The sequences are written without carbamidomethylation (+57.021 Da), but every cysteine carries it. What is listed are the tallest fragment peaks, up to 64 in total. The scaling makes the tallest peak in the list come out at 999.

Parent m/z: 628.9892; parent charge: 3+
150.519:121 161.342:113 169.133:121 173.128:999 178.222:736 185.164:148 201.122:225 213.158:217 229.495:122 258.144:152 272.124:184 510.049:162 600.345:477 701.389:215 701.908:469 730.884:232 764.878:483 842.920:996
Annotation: y6 (600.345); y7 +T (701.389); y14++ (764.878); y16++ +GV (842.920); b2 +SI (201.122); b3 +G (258.144); a2 (173.128)
ID: SIGVGQYQHDVTPGSLAR [0.90]
PTMs: none
Elemental formula: C81H129N25O27
Theoretical neutral mass: 1883.9490 Da
Precursor mass error: -1.7 ppm
Bond coverage: 5 of 17
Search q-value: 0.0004

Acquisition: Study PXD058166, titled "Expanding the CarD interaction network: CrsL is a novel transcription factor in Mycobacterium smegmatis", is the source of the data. Species of origin: Mycolicibacterium smegmatis. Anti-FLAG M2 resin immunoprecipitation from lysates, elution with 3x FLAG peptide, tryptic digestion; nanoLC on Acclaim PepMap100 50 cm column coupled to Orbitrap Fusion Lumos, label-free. Experimental condition: material: cells; genotype: wild type (untagged); time: stationary phase (24 h); medium: Middlebrook 7H9 with 0.2% glycerol and 0.05% Tween 80; extract: anti-FLAG immunoprecipitation eluate. The protease here was trypsin. Fragment spectra were generated by HCD and measured on Orbitrap Fusion Lumos.